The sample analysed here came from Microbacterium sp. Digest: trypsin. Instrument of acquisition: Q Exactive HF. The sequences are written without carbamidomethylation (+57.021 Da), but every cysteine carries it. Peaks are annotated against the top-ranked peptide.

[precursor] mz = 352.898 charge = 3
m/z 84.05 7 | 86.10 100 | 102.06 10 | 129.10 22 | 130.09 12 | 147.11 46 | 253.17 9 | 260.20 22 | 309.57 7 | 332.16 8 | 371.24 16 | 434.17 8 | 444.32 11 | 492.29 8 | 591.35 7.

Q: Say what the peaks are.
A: 147.11 = y1, 260.20 = y2, 444.32 = y4, 371.24 = b3, 129.10 = y1-H2O, 130.09 = y1-NH3, 253.17 = b2-NH3, 84.05 = imm. E-H2O, 86.10 = imm. L/I, 102.06 = imm. E

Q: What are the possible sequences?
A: IRTLEALLK [confident, 99%]

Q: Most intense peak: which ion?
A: Assignment for m/z 86.10: imm. L/I, i.e. the immonium ion of leucine or isoleucine.

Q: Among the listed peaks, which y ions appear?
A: y1, y2 and y4.